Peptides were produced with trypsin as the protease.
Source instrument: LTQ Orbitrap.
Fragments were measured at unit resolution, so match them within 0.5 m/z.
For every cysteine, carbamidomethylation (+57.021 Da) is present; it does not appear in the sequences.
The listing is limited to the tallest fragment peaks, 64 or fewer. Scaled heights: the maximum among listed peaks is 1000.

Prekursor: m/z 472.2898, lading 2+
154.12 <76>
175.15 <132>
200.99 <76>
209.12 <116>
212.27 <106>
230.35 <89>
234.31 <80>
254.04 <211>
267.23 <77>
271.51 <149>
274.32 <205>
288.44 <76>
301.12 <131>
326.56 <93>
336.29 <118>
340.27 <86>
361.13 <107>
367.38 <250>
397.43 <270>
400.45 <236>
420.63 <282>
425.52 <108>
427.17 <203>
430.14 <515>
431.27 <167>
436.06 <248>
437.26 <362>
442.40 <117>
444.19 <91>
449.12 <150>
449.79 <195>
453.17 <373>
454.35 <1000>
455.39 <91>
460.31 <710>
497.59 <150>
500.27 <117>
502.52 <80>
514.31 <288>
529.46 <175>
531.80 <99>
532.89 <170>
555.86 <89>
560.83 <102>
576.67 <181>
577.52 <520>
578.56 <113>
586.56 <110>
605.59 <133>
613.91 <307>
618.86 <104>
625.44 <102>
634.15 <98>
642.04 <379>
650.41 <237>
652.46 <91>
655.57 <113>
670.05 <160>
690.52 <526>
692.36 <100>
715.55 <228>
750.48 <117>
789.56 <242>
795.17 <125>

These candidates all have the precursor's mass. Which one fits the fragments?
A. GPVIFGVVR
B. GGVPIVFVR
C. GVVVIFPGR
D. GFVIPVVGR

Best fit: A
Matched ions (b and y): 11 for A, 4 for B, 2 for C and 4 for D.

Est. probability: 99%
Peak labels:
y_1	175.15
y_2	274.32
y_4	430.14
y_5	577.52
y_6	690.52
y_7	789.56
b_3	254.04
b_4	367.38
b_5	514.31
b_7-H2O	652.46
y_4+i	431.27
y_5+i	578.56